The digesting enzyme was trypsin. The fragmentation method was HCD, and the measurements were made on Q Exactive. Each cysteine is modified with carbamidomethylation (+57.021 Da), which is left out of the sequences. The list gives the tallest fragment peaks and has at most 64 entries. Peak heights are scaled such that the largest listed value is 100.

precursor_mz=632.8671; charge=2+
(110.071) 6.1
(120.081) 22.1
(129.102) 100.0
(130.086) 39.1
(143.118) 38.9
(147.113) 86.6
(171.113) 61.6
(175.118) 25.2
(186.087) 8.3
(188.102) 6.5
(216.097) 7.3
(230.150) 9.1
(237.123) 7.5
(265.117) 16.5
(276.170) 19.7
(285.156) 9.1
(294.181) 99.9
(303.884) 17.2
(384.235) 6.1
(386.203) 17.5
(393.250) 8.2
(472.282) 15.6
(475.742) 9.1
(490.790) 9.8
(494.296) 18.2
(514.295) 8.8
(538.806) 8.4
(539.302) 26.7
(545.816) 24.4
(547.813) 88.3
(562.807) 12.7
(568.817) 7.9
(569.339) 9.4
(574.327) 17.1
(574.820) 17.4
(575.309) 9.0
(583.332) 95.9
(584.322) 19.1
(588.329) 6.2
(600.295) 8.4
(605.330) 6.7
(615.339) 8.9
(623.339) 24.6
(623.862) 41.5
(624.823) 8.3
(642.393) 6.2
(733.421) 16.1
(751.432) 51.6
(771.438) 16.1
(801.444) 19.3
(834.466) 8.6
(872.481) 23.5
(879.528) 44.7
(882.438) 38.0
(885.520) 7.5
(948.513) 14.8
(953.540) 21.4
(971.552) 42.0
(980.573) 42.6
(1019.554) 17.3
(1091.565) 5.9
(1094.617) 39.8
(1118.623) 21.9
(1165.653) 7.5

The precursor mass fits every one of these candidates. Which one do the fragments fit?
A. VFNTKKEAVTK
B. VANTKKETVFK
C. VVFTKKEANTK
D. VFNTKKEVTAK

The answer is VANTKKETVFK, option B.

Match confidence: very strong, 99%
Peak labels: 147.11 = y1 +K, 294.18 = y2 +F, 393.25 = y3 +V, 494.30 = y4 +T, 623.34 = y5 +E, 751.43 = y6 +K, 879.53 = y7 +K, 980.57 = y8 +T, 490.79 = y8++, 1094.62 = y9 +N, 547.81 = y9++, 1165.65 = y10 +A, 583.33 = y10++, 171.11 = b2 +VA, 285.16 = b3 +N, 386.20 = b4 +T, 514.30 = b5 +K, 642.39 = b6 +K, 771.44 = b7 +E, 872.48 = b8 +T, 971.55 = b9 +V, 1118.62 = b10 +F, 129.10 = y1-H2O, 130.09 = y1-NH3, 276.17 = y2-H2O, 605.33 = y5-H2O, 733.42 = y6-H2O, 538.81 = y9-H2O++, 539.30 = y9-NH3++, 574.33 = y10-H2O++, 574.82 = y10-NH3++, 953.54 = b9-H2O, 143.12 = a2, 623.86 = precursor-H2O++, 186.09 = internal AN, 188.10 = internal NT-CO, 216.10 = internal NT, 230.15 = internal TK, 120.08 = imm F